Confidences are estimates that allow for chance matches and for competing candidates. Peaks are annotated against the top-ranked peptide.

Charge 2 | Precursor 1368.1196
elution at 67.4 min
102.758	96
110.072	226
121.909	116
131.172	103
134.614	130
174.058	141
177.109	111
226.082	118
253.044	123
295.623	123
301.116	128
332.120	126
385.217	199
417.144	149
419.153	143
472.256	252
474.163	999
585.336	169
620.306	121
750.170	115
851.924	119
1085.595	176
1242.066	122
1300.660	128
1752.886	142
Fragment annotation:
110.072 imm H
174.058 b1
301.116 internal ENG
385.217 y3
417.144 b3
472.256 y4
474.163 b4
585.336 y5
Call: (ac)-MENGYTYEDYKNTAEWLLSHTK (probable)
Mods: acetylation on the N-terminus
Molecular formula: C122H175N29O41S
Calculated mass: 2734.2221 Da
Precursor mass error: +0.9 ppm
Share of listed intensity explained: 52%
Backbone bonds with an ion: 6 of 21
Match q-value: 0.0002
Protein: Purine nucleoside phosphorylase (PNP, P00491)
Location: 1-22
Protein's organism: Homo sapiens
Neutral mass: 2734.225 Da
Order taken from the database: E2-N3, Y5-L17, H20-K22

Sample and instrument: The analysed material came from Homo sapiens. Sample conditions: run type: fraction series; material: kidney cortex biopsy, pooled; fraction: gel slice 17. The sample was digested using trypsin. The instrument in this experiment was Q Exactive HF.